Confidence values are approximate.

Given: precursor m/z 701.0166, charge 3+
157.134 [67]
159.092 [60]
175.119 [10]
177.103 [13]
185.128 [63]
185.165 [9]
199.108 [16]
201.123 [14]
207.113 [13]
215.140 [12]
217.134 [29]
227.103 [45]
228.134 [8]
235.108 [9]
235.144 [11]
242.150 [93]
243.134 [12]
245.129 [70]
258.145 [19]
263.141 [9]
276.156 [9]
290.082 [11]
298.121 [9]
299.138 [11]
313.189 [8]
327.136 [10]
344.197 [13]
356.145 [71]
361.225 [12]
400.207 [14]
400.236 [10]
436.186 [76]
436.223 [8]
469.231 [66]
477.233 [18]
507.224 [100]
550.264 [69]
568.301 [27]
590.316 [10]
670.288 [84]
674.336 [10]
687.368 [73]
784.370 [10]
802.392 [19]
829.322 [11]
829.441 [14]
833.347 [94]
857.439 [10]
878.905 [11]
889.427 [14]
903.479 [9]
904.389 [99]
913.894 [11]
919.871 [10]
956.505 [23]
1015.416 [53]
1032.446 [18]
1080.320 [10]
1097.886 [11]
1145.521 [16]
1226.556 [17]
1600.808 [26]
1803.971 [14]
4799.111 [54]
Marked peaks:
ion	m/z
y2 +EK	276.156
y3 +C(+57.02)	436.186
y4 +A	507.224
y5 +Y	670.288
y6 +Y	833.347
y7 +A	904.389
y8 +Q	1032.446
y9 +I	1145.521
b2 +AL	185.128
b3 +G	242.150
b8	857.439
b9 +V	956.505
y2-H2O	258.145
y5-NH3++	327.136
y8-NH3	1015.416
a2	157.134
a8	829.441
int(PE-CO)	199.108
int(AY-CO)	207.113
int(EL-CO)	215.140
int(FP-CO)	217.134
int(PE)	227.103
int(AY)	235.108
int(EL)	243.134
int(FP)	245.129
int(C(+57.02)E)	290.082
int(IQA)	313.189
int(PEE)	356.145
int(PEEL)	469.231
int(PEELV)	568.301
First choice: ALGFPEELVIQAYYAC(+57.02)EK
Conf.: 99%
PTMs: carbamidomethylation on C16
Theoretical neutral mass: 2100.0238 Da
Precursor error: +2.0 ppm
Intensity explained: 67%
From protein: UV excision repair protein RAD23 (Rad23, A9CBJ4)
Taxon: Schistosoma mansoni
Measured neutral mass: 2100.028 Da
Order not shown by the fragments: A1-L2, F4-L8, E17-K18

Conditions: The sample is from Schistosoma mansoni. Sample details: material: esophageal fragment; time: adult, 45 days after mouse infection. The protease used was trypsin.